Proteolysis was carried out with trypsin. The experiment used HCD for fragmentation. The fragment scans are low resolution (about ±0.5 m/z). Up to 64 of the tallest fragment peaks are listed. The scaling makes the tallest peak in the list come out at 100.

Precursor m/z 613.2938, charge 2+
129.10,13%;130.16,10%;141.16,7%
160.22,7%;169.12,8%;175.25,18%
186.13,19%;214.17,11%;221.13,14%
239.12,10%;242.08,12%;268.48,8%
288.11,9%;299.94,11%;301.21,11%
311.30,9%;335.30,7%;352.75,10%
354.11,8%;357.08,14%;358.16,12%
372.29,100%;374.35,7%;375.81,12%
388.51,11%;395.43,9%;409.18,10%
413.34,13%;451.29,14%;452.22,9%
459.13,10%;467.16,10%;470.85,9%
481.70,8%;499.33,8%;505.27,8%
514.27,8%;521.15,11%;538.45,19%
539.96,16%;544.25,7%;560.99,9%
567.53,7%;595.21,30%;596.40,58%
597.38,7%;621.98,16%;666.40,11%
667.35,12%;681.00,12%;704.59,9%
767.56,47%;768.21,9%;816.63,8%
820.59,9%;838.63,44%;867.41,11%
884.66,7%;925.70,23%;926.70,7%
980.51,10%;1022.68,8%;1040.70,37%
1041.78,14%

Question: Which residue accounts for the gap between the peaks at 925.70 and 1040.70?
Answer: Gap of 115.00 observed, consistent with residue mass 115.03 for aspartate (D).

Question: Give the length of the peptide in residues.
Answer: A total of 11 residues.

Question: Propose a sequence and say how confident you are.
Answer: ANDSATQSYIR - 99%

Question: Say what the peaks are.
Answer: 767.56 is y6, 838.63 is y7, 1040.70 is y9, 925.70 is y8, 186.13 is b2, 538.45 is y4, 175.25 is y1, 1041.78 is y9 M+1, 451.29 is y3, 666.40 is y5, 521.15 is y9 2+, 301.21 is b3, 459.13 is b5, 288.11 is y2, 820.59 is y7-H2O, 169.12 is b2-NH3, 1022.68 is y9-H2O, 926.70 is y8 M+1

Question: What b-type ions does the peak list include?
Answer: b2, b3 and b5.

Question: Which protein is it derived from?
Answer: Pilin, type IV, putative (DR_0548, Q9RWW7), residues 194 to 204.

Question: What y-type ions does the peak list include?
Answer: y1, y2, y3, y4, y5, y6, y7, y8 and y9.

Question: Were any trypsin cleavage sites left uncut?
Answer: No site was missed.